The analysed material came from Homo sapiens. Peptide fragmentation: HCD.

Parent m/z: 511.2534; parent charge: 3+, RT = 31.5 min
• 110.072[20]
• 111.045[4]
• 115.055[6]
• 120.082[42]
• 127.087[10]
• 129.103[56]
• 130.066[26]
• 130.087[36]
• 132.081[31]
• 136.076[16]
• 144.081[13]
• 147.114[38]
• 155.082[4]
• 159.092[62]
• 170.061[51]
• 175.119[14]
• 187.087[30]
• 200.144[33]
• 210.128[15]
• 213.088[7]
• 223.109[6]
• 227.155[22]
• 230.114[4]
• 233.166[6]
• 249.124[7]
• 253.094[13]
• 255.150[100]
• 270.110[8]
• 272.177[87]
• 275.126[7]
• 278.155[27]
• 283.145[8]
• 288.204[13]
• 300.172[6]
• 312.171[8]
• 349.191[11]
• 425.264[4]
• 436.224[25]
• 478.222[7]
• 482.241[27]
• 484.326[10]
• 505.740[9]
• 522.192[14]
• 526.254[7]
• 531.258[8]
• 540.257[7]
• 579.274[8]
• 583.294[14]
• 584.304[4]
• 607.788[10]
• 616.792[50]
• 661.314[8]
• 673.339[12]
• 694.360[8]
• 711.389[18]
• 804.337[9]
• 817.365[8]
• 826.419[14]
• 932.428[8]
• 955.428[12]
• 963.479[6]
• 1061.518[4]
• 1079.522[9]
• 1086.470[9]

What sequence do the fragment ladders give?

Taking the precursor at m/z 511.2534 with its charge of 3+, we get a neutral mass of 1530.738 Da.

The y series is read from the C-terminus and starts from water plus a proton (19.018):
y1 147.114: +128.096 = K
y2 278.155: +131.041 = M
y3 349.191: +71.036 = A
y4 436.224: +87.033 = S
y5 583.294: +147.070 = F
y6 711.389: +128.095 = K
y7 826.419: +115.030 = D
y8 963.479: +137.060 = H
Mass difference, last y ion to MH+: 568.27 = an unassigned stretch

These steps get as far as [568.27]HDKFSAMK, leaving the gaps open.

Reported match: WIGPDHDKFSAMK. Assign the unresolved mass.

The gap of 568.27 is WIGPD, calculated 568.265.
The peptide's calculated mass is 1530.729 Da.

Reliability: confident, 99%
Fragment annotation:
- 272.177: a2+
- 159.092: Imm-W
- 129.103: y1-H2O+
- 616.792: y11++
- 120.082: Imm-F
- 147.114: y1+
- 130.087: y1-NH3+
- 278.155: y2+
- 482.241: y8++
- 436.224: y4+
- 110.072: Imm-H
- 711.389: y6+
- 826.419: y7+
- 583.294: y5+
- 253.094: internal DH
- 673.339: y12++
- 349.191: y3+
- 607.788: y11-H2O++
- 127.087: internal GP-CO
- 932.428: b8-NH3+
- 694.360: y6-NH3+
- 283.145: y5-H2O++
- 270.110: internal GPD
- 579.274: y10-H2O++
- 213.088: internal PD
- 540.257: b9-NH3++
- 963.479: y8+
- 300.172: b2+
- 155.082: internal GP